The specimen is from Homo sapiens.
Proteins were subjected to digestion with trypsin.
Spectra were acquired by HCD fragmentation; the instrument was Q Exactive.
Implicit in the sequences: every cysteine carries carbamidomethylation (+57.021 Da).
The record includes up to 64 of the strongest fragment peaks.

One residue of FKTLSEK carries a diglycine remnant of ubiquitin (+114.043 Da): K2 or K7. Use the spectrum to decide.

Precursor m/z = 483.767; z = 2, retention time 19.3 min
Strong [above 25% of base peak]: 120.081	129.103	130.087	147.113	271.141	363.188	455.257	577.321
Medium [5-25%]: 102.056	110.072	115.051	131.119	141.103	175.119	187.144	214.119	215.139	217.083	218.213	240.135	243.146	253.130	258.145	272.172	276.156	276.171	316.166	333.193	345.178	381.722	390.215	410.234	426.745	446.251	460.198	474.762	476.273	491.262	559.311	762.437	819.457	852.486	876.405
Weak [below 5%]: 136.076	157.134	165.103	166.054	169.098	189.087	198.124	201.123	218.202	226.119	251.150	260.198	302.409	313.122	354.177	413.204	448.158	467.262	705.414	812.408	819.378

FK[GG]TLSEK, modified at K2. Compatible with y(1) at 147.113, y(3) at 363.188 and y(5) at 577.321: K2. Not compatible: K7.

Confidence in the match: confident
Ion assignments: 102.056 imm(E); 120.081 imm(F); 129.103 y(1)-18; 130.087 y(1)-17; 147.113 y(1); 187.144 int TL-28; 189.087 int SE-28; 201.123 int LS; 215.139 int TL; 217.083 int SE; 258.145 y(2)-18; 276.156 y(2); 345.178 y(3)-18; 363.188 y(3); 390.215 b(2); 410.234 y(6)^2; 474.762 p-18^2; 476.273 y(4); 491.262 b(3); 559.311 y(5)-18; 577.321 y(5); 819.457 y(6)